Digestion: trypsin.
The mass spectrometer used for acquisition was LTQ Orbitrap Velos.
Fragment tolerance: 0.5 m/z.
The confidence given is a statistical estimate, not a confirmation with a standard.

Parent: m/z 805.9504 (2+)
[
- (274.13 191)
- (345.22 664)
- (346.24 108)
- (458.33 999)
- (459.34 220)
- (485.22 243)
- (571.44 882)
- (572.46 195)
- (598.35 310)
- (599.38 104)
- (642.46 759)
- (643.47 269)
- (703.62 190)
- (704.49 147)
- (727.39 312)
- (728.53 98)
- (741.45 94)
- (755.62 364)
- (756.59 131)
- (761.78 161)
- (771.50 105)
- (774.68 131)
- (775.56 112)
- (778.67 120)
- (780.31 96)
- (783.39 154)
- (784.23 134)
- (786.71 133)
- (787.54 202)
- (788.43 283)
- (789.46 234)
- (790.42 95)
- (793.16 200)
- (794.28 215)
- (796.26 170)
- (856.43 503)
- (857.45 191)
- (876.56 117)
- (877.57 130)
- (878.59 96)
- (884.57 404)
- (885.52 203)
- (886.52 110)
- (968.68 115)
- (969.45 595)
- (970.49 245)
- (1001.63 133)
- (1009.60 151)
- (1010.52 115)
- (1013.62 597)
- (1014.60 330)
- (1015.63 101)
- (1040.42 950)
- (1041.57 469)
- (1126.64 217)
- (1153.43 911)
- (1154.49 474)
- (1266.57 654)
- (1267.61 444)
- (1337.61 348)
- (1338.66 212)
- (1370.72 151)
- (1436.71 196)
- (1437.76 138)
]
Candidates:
- [Delta:H(2)C(2)]-TLDELEELAILAVR | 90%
Monoisotopic mass: 1609.8927 Da
Precursor error: -4.0 ppm
Explained intensity: 69%
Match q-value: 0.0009
Neutral mass: 1609.886 Da
Assignments: y(4) (458.33); b(9) (1040.42); y(5) (571.44); y(6) (642.46); y(3) (345.22); b(11) (1266.57); y(9) (1013.62); b(8) (969.45); b(7) (856.43); b(9) 13C (1041.57); b(11) 13C (1267.61); y(8) (884.57); y(7) (755.62); b(12) (1337.61); y(9) 13C (1014.60); b(6) (727.39); b(5) (598.35); y(6) 13C (643.47); b(8) 13C (970.49); b(4) (485.22); y(4) 13C (459.34); y(10) (1126.64); b(12) 13C (1338.66); y(8) 13C (885.52); b(13) (1436.71); y(5) 13C (572.46); y(2) (274.13); b(7) 13C (857.45); y(12) (1370.72); b(13) 13C (1437.76); y(7) 13C (756.59); b(5) 13C (599.38); b(6) 13C (728.53)